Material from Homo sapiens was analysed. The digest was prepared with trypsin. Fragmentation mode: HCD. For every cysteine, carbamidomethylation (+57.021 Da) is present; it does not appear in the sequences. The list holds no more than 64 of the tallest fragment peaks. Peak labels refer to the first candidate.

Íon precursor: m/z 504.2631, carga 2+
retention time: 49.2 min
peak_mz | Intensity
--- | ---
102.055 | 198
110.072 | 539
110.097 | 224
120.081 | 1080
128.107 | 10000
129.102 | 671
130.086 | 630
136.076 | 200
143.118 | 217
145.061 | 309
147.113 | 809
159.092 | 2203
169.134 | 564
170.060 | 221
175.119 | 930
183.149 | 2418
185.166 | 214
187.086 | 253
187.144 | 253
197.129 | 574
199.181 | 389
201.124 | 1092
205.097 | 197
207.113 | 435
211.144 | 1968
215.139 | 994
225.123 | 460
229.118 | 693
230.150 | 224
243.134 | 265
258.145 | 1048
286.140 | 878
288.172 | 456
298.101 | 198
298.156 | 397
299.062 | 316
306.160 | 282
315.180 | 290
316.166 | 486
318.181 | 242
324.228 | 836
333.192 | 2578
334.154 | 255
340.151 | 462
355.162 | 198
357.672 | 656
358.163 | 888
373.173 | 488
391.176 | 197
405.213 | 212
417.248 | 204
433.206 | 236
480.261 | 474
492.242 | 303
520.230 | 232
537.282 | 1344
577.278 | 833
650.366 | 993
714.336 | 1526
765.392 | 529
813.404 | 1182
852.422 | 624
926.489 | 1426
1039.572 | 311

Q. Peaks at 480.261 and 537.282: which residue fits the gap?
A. The distance between the peaks is 57.021, which fits the residue mass of glycine (G), 57.021.

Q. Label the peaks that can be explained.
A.
* 147.113 = y1 +K
* 333.192 = y2 +W
* 480.261 = y3 +F
* 537.282 = y4 +G
* 650.366 = y5 +I
* 765.392 = y6 +D
* 852.422 = y7 +S
* 243.134 = b2 +[Acetyl]-LS
* 358.163 = b3 +D
* 129.102 = y1-H2O
* 130.086 = y1-NH3
* 315.180 = y2-H2O
* 316.166 = y2-NH3
* 225.123 = b2-H2O
* 340.151 = b3-H2O
* 128.107 = a1
* 215.139 = a2
* 201.124 = DI-CO internal
* 205.097 = GF internal
* 229.118 = DI internal
* 286.140 = DIG internal
* 306.160 = FW-CO internal
* 318.181 = IGF internal
* 334.154 = FW internal
* 373.173 = SDIG internal
* 391.176 = GFW internal
* 433.206 = DIGF internal
* 120.081 = imm. F
* 159.092 = imm. W

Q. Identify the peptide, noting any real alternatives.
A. [Acetyl]-LSDIGFWK (prob. 99%)

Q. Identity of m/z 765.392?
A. The peak at m/z 765.392 is y6: the last 6 residues (DIGFWK), charge 1+.

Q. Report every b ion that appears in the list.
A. b2 and b3.

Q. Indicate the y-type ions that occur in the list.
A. y1, y2, y3, y4, y5, y6 and y7.